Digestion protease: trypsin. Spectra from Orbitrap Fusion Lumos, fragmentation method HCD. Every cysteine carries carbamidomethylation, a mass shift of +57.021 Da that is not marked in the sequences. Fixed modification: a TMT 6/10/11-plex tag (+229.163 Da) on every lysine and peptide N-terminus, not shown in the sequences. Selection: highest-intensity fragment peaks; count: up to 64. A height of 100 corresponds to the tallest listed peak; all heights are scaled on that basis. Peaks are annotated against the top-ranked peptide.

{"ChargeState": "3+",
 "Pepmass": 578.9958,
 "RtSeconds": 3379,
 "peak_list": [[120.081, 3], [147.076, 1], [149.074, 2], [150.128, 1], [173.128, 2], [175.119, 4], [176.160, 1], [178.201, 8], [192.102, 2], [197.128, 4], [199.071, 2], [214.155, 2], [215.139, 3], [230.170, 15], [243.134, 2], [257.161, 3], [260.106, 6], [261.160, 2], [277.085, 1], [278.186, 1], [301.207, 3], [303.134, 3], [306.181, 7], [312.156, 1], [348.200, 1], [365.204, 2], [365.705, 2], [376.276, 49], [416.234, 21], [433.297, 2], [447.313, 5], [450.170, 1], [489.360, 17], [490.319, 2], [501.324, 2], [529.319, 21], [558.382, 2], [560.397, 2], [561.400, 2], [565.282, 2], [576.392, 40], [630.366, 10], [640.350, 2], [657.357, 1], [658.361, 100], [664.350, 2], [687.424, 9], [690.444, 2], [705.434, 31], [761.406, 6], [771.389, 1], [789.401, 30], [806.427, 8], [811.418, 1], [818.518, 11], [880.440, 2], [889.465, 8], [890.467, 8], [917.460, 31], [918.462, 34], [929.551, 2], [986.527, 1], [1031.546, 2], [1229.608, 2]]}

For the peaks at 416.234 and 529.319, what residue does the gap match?
The two peaks differ by 113.085; this matches leucine or isoleucine (L/I), residue mass 113.084.

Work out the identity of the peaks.
m/z 376.276: y1
m/z 489.360: y2
m/z 576.392: y3
m/z 705.434: y4
m/z 818.518: y5
m/z 301.207: b1
m/z 416.234: b2
m/z 529.319: b3
m/z 658.361: b4
m/z 789.401: b5
m/z 917.460: b6
m/z 558.382: y3-H2O
m/z 687.424: y4-H2O
m/z 929.551: y6-NH3
m/z 640.350: b4-H2O
m/z 771.389: b5-H2O
m/z 501.324: a3
m/z 630.366: a4
m/z 761.406: a5
m/z 889.465: a6
m/z 215.139: LE-CO internal
m/z 243.134: LE internal
m/z 260.106: MQ internal
m/z 230.170: tag ion
m/z 890.467: a6 iso1
m/z 918.462: b6 iso1

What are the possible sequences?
{"ADLEMQIESLK": "near certain"}

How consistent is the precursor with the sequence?
A theoretical m/z of 578.9952 puts the error at +1.0 ppm.

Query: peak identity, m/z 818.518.
The peak at m/z 818.518 is the ion y5, which here means the last 5 residues (IESLK), charge 1+.

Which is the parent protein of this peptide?
Keratin, type I cytoskeletal 14 (Krt14, Q61781), residues 239 to 249; the same sequence is also encoded elsewhere (other genes: 2).

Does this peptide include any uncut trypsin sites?
It has none.